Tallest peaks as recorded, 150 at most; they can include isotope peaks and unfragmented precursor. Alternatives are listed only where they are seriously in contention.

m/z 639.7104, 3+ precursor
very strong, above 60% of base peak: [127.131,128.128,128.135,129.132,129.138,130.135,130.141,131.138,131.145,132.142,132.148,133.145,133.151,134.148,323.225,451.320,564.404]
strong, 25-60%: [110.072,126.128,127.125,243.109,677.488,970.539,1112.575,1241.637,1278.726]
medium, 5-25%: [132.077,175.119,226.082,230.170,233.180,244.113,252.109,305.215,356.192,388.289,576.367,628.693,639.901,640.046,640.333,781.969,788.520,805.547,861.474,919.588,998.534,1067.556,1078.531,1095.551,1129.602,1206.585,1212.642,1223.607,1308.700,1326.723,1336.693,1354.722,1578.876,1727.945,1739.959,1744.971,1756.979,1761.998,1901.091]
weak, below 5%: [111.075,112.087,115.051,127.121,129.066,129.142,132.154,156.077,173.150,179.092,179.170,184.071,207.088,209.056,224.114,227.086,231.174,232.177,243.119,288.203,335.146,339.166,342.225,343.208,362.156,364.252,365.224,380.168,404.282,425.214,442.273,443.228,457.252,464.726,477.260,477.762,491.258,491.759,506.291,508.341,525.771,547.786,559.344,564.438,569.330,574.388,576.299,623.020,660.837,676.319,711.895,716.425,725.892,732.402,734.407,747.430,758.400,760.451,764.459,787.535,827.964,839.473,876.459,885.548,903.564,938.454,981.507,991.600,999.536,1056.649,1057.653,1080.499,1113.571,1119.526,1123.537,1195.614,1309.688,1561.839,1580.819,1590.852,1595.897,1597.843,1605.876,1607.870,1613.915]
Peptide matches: {"(tmtpro)-NQISNHNQLIK(tmtpro)": "99%"}
Modifications: a TMTpro tag on the N-terminus and a TMTpro tag on K11
Molecular formula: C71[13C]14H143N21[15N]4O24
Bond coverage: 7 of 10
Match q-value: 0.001
Organism: Python bivittatus
Order taken from the database: N1-S4
Peak annotations: 451.32 (y1), 564.40 (y2), 677.49 (y3), 805.55 (y4), 919.59 (y5), 1056.65 (y6), 747.43 (b4), 861.47 (b5), 998.53 (b6), 1112.58 (b7), 787.54 (y4-H2O), 788.52 (y4-NH3), 981.51 (b6-NH3), 491.26 (b6-NH3²⁺), 1095.55 (b7-NH3), 547.79 (b7-H2O²⁺), 1223.61 (b8-NH3), 1336.69 (b9-NH3), 970.54 (a6), 356.19 (internal-NQL), 380.17 (internal-HNQ), 443.23 (internal-QISN), 110.07 (imm H), 305.22 (intact tag), 126.13 (reporter ion), 127.12 (reporter ion), 127.13 (reporter ion), 127.13 (reporter ion), 128.13 (reporter ion), 128.14 (reporter ion), 129.13 (reporter ion), 129.14 (reporter ion), 129.14 (reporter ion), 130.14 (reporter ion), 130.14 (reporter ion), 131.14 (reporter ion), 131.15 (reporter ion), 132.14 (reporter ion), 132.15 (reporter ion), 132.15 (reporter ion), 133.15 (reporter ion), 133.15 (reporter ion), 134.15 (reporter ion), 111.08 (imm H iso1), 491.76 (b6-NH3²⁺ iso1), 999.54 (b6 iso1), 1057.65 (y6 iso1), 1113.57 (b7 iso1)

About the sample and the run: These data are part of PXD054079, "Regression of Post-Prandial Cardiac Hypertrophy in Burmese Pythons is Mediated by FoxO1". Sample origin: Python bivittatus. Sample conditions: material: heart ventricle tissue; mixed: pooled feeding timepoints (TMT multiplex). The proteins were cleaved with trypsin. Instrument: Q Exactive HF-X. Where isotope peaks gave a fragment's charge, it was converted to its singly charged m/z.